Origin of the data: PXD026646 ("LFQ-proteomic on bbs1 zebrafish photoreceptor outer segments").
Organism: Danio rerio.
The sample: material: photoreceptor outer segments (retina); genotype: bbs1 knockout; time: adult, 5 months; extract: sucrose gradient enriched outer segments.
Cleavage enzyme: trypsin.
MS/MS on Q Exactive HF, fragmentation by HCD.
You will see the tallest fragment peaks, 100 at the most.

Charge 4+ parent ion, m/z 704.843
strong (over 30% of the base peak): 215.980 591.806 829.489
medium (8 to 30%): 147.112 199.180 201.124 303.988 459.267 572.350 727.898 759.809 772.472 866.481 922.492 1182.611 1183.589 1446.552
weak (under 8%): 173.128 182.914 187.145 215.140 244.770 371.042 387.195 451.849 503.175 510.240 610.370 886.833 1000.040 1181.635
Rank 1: VTNDARENEMDENLEQVGSIIGNLR (confidence 90%)
Elemental formula: C114H190N36O45S
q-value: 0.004
From protein: Synaptosomal-associated protein 25-B (snap25b, Q6PC54)
Protein positions: 134-158
Neutral mass: 2815.343 Da
Residues whose order the peaks leave open: V1-T2, N3-N13, L14-V17, S19-I20, G22-R25
Peaks accounted for:
173.128 a2
201.124 b2
459.267 y4
572.350 y5
759.809 b13++
772.472 y7
829.489 y8